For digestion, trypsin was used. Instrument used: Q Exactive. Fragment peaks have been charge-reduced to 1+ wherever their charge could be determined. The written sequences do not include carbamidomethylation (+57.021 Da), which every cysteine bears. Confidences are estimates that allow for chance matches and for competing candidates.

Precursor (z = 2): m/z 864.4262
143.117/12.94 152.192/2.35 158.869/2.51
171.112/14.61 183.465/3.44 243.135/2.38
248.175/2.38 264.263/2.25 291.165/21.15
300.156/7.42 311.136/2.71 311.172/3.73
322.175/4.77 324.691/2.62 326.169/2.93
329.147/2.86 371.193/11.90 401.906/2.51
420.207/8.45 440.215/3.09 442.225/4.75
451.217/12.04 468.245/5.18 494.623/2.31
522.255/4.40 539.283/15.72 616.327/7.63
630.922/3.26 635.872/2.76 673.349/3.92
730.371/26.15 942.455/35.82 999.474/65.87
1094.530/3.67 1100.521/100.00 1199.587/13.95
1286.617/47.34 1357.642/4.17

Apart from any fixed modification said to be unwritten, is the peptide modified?
Yes. Mods: deamidation on Q16.

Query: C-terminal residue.
Lysine, written K.

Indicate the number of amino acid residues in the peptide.
Its length is 19 residues.

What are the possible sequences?
GLEAASVTGPDGGPVQ(deam)GSK 0.99

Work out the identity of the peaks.
291.165,y3
420.207,y4
616.327,y6
673.349,y7
730.371,y8
942.455,y10
999.474,y11
1100.521,y12
1199.587,y13
1286.617,y14
171.112,b2
300.156,b3
371.193,b4
442.225,b5
143.117,a2
243.135,internal LE
311.172,internal GGPV
326.169,internal PVQ(deam)